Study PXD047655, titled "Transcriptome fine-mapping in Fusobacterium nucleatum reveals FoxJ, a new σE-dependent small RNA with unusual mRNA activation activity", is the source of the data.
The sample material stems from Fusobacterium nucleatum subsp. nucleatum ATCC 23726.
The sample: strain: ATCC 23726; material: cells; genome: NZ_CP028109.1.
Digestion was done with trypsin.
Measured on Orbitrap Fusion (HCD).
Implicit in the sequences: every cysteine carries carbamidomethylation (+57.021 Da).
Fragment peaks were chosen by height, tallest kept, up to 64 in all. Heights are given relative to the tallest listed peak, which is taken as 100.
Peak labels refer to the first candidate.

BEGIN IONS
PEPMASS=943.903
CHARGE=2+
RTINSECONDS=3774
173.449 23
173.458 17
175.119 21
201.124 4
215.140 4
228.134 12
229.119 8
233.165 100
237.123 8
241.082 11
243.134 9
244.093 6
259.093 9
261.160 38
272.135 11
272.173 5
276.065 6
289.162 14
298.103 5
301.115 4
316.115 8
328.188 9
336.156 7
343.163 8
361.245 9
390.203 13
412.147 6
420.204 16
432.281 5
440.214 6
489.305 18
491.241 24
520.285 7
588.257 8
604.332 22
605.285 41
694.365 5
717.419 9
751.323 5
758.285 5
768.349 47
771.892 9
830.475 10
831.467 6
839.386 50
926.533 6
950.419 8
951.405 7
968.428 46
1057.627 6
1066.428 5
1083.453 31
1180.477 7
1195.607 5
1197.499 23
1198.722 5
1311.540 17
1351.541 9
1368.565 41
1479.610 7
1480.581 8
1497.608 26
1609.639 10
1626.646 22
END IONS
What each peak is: 175.119 y1; 289.162 y2; 420.204 y3; 491.241 y4; 605.285 y5; 768.349 y6; 839.386 y7; 968.428 y8; 1083.453 y9; 1197.499 y10; 1311.540 y11; 1368.565 y12; 1497.608 y13; 1626.646 y14; 261.160 b2; 390.203 b3; 272.135 y2-NH3; 588.257 y5-NH3; 751.323 y6-NH3; 950.419 y8-H2O; 951.405 y8-NH3; 1066.428 y9-NH3; 1180.477 y10-NH3; 1351.541 y12-NH3; 1480.581 y13-NH3; 233.165 a2; 215.140 internal-IE-CO; 241.082 internal-EE-H2O; 243.134 internal-IE; 259.093 internal-EE; 298.103 internal-EEG-H2O; 301.115 internal-EGN; 316.115 internal-EEG
Peptide call: FIEEGNNDEAYNAMNR (prob. 0.99)
Modifications: none
Theoretical neutral mass: 1885.7901 Da
Bond coverage: 14 of 15
Taxon: Fusobacterium nucleatum
Neutral mass: 1885.791 Da
Order not fixed by the main ion series: F1-I2